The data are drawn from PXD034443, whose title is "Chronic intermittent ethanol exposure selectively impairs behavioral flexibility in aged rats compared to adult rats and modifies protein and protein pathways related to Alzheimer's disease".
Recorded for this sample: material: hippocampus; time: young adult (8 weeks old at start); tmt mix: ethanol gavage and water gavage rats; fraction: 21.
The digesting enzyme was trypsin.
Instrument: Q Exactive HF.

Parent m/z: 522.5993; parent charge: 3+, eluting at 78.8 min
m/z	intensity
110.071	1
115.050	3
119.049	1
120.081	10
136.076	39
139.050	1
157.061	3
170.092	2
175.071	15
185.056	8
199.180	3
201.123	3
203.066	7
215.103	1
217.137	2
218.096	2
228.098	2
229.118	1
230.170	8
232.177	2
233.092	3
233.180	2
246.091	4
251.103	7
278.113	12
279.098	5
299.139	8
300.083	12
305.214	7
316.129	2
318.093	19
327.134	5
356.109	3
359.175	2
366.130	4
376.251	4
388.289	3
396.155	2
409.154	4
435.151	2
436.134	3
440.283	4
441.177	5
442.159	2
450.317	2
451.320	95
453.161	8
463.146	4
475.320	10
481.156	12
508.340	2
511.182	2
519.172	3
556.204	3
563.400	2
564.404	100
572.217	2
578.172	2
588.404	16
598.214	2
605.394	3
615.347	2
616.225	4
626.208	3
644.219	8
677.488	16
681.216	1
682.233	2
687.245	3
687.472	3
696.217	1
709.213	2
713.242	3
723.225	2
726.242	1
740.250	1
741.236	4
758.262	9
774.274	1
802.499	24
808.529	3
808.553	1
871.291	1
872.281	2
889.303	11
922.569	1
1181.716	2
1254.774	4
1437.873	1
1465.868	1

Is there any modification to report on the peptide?
Yes, this peptide has a TMTpro tag on K10.

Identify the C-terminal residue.
K, lysine.

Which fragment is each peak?
imm Y 136.076
a2 175.071
b2-H2O 185.056
b2 203.066
internal NM-CO 218.096
internal NM 246.091
internal DY-CO 251.103
internal YN 278.113
internal DY 279.098
internal YY-CO 299.139
b3-H2O 300.083
cleaved tag 305.214
b3 318.093
internal YY 327.134
internal NML 359.175
internal SDY 366.130
internal YNM 409.154
internal YYN 441.177
internal DYY 442.159
y1 451.320
a4 453.161
b4-H2O 463.146
b4 481.156
internal DYYN 556.204
y2 564.404
internal YYNM 572.217
a5 616.225
b5-H2O 626.208
b5 644.219
y3 677.488
b6-H2O 740.250
b6-NH3 741.236
b6 758.262
y4 808.529
b7-H2O 871.291
b7-NH3 872.281
b7 889.303
y5 922.569

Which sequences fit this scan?
* DSDYYNMLLK(tmtpro) - 99%